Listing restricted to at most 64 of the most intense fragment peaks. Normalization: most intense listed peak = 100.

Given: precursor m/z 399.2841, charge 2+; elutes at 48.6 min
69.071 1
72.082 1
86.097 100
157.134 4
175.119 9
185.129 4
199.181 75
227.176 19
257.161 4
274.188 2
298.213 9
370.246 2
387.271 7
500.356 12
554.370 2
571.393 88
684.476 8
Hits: {"LIALLVR": "99%"}
PTMs: none; Chemical formula: C38H72N10O8; Calculated mass: 796.5535 Da; Precursor mass error: +0.2 ppm; Matched intensity: 100%; Backbone bonds with an ion: 6 of 6; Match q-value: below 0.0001; Protein: Proline--tRNA ligase (proS, Q7N8M7); Taxon: Photorhabdus laumondii; Observed mass: 796.554 Da; Stretches of unproven order: none
Fragment assignments: 72.08: immonium V, 86.10: immonium L/I, 157.13: IA-CO internal, 175.12: y1, 185.13: IA internal, 199.18: a2, 227.18: b2, 257.16: y2-NH3, 274.19: y2, 298.21: b3, 370.25: y3-NH3, 387.27: y3, 500.36: y4, 554.37: y5-NH3, 571.39: y5, 684.48: y6

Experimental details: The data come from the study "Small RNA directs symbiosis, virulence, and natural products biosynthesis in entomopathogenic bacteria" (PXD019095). Organism of origin: Photorhabdus laumondii. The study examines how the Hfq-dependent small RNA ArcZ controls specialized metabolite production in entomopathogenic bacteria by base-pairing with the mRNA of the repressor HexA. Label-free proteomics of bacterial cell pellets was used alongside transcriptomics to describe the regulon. Proteolysis: trypsin. Acquisition was done on Q Exactive.